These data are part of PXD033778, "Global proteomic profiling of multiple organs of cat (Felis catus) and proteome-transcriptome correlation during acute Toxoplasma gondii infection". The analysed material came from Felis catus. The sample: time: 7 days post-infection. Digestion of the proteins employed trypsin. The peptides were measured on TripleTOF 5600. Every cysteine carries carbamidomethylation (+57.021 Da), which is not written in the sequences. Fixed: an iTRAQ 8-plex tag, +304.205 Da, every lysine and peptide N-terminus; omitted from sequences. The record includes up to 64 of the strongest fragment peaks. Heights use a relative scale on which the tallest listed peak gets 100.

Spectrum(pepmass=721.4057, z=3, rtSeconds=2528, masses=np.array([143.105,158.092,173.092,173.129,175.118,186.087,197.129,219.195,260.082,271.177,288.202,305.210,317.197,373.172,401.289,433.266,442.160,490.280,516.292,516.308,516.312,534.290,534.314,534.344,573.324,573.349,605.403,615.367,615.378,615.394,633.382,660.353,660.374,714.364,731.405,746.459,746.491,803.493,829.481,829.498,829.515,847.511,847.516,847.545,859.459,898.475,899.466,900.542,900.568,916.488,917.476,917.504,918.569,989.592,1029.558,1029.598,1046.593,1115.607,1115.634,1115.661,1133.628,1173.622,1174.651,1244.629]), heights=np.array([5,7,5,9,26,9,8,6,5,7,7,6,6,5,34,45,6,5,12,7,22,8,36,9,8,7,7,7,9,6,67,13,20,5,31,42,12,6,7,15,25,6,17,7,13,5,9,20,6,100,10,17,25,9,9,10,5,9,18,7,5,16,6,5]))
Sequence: QTVLTAAGSIGQASGDLLR
ID confidence: 0.99
Next best: n/a
PTMs: only the fixed ones; Elemental formula: C85[13C]7H160N27[15N]O31; Calculated monoisotopic mass: 2161.2009 Da; Precursor error: -2.6 ppm; Matched intensity: 75%; Protein match: Talin 2 (TLN2, A0ABI7ZL41); Protein positions: 638-656; Protein's organism: Felis catus; Order not fixed by the main ion series: G8-S9
Fragment matches: y1-NH3 (158.092); internal TA (173.092); y1 (175.118); internal GQ (186.087); y2-NH3 (271.177); y2 (288.202); cleaved tag (305.210); internal SGDL (373.172); y3 (401.289); b1 (433.266); b2-H2O (516.308); y4 (516.312); b2 (534.314); y5 (573.324); a3 (605.403); b3-H2O (615.378); b3 (633.382); y6 (660.374); y7-NH3 (714.364); y7 (731.405); b4 (746.459); b5-H2O (829.515); b5 (847.516); y8 (859.459); y9-H2O (898.475); y9-NH3 (899.466); b6-H2O (900.542); y9 (916.488); b6 (918.569); b7 (989.592); y10 (1029.558); b8-NH3 (1029.598); b9-H2O (1115.634); b9 (1133.628); y12 (1173.622)